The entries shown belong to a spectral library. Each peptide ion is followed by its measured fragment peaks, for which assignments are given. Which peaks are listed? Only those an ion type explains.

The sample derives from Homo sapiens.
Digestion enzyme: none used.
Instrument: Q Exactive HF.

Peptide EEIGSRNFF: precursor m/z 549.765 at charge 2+
84.045 8 imm. E-H2O
86.097 44 imm. L/I
102.056 4 a1
120.081 35 imm. F
166.087 13 y1
231.098 14 a2
241.082 9 b2-H2O
259.093 18 b2
313.155 3 y2
354.166 4 b3-H2O
583.300 4 y4
670.332 10 y5
710.326 4 y6-NH3
727.353 100 y6
768.366 19 b7-H2O
786.373 3 b7
840.437 45 y7
915.436 5 b8-H2O
Match confidence: high

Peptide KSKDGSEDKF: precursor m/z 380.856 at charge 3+
84.081 100 imm. K-NH3
88.040 3 imm. D
120.081 41 imm. F
166.086 15 y1
199.108 2 b2-NH3
216.134 5 b2
294.182 3 y2
409.211 2 y3
797.331 5 y7
847.381 3 b8
Match confidence: high

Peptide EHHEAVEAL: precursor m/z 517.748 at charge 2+
72.082 78 imm. V
86.097 100 imm. L/I
110.072 62 imm. H
132.102 85 y1
201.087 15 int. EA
203.139 42 y2
267.109 13 b2
386.157 9 b3-H2O
404.170 13 b3
515.201 20 b4-H2O
533.212 13 b4
586.236 30 b5-H2O
604.248 53 b5
685.307 21 b6-H2O
703.318 32 b6
832.358 25 b7
903.392 7 b8
Match confidence: high

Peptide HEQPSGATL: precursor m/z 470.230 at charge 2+
70.066 100 imm. P
74.061 61 imm. T
86.097 84 imm. L/I
110.072 29 imm. H
132.102 70 y1
215.140 15 y2-H2O
233.150 70 y2
267.109 19 b2
281.125 12 b5-H2O++
377.157 29 b3-H2O
395.167 32 b3
404.685 23 b8++
579.252 17 b5
618.263 24 b6-H2O
636.275 39 b6
707.311 58 b7
Match confidence: high